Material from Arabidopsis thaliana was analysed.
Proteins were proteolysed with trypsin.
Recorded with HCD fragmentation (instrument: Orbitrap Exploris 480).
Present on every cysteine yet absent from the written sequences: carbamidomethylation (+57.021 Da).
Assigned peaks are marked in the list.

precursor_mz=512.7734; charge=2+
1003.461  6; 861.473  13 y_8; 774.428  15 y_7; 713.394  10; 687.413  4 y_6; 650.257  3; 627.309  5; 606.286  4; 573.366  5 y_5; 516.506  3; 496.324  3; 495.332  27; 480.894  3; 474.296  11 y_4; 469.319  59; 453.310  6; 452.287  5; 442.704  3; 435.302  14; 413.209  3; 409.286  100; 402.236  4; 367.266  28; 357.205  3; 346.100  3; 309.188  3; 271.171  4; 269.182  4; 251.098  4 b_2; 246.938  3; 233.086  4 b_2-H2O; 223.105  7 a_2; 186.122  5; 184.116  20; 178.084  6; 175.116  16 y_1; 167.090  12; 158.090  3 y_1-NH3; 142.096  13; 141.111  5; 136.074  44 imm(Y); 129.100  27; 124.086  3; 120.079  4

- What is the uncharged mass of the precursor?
  (m/z − 1.00728) × 2 = 1023.532 Da.

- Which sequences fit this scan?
  YSSNVSLVR (confidence 99%)

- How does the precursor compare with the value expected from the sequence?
  The mass error is -2.6 ppm, as the calculated m/z is 512.7747.

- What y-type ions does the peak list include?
  y1, y4, y5, y6, y7 and y8.

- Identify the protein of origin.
  Protein SUPPRESSOR OF PHYA-105 1 (SPA1, Q9SYX2), residues 584 to 592; number of other genes with the same peptide: 2.

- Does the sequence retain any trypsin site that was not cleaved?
  None.